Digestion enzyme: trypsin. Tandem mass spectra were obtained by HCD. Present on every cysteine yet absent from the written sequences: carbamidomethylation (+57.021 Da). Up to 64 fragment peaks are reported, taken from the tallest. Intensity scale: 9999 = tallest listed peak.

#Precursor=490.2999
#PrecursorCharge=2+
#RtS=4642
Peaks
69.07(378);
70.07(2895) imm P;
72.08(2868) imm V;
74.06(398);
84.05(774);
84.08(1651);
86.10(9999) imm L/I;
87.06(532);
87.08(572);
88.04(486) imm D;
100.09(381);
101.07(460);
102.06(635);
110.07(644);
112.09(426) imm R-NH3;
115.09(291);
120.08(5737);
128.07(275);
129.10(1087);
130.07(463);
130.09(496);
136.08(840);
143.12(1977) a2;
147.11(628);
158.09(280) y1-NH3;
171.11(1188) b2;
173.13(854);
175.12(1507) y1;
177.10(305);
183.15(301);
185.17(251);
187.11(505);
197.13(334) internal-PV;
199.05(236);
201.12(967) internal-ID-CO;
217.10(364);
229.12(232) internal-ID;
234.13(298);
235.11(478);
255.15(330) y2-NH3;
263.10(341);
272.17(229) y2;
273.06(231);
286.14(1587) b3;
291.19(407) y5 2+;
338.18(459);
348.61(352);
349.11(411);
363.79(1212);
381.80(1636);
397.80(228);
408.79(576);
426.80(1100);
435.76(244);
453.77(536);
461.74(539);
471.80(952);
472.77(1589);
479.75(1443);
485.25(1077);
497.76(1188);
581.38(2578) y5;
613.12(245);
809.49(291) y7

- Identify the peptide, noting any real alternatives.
  GIDIPVLPR (98%)